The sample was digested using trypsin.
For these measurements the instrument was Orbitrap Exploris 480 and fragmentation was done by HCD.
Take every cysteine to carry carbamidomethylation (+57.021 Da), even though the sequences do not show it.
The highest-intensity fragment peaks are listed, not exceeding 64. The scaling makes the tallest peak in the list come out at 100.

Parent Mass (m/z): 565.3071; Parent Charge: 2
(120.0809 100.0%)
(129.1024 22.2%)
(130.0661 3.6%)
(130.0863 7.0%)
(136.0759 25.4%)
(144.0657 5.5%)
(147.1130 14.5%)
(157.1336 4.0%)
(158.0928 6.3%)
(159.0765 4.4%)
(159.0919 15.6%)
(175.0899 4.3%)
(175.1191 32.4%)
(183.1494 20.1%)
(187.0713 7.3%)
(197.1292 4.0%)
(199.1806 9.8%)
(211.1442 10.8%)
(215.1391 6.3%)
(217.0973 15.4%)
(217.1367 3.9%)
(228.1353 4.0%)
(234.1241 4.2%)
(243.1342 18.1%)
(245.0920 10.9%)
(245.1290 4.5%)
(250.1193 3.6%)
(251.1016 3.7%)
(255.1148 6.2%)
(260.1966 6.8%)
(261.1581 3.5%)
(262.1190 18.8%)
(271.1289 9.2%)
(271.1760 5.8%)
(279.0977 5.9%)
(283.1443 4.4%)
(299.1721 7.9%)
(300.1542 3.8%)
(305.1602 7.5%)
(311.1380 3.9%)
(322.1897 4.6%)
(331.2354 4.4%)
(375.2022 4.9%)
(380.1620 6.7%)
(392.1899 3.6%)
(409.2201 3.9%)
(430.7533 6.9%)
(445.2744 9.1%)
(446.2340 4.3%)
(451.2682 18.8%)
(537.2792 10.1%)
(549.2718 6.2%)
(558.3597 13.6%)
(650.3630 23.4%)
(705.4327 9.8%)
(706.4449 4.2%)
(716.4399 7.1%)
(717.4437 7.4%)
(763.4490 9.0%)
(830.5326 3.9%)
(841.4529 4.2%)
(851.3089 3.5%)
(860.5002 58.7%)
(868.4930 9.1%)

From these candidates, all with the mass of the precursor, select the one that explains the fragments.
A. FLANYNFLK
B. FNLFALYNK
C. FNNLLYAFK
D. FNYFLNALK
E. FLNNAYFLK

Candidate D.

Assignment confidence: 99%
Ion assignments: Imm-F = 120.0809 | Imm-Y = 136.0759 | y1-H2O = 129.1024 | b2 = 262.1190 | y1 = 147.1130 | y5 = 558.3597 | b2-NH3 = 245.0920 | y6 = 705.4327 | y7 = 868.4930 | y4 = 445.2744 | internal LNA = 299.1721 | y1-NH3 = 130.0863 | y2 = 260.1966 | y5-NH3^2+ = 271.1760 | internal FLN = 375.2022 | y3 = 331.2354 | a2 = 234.1241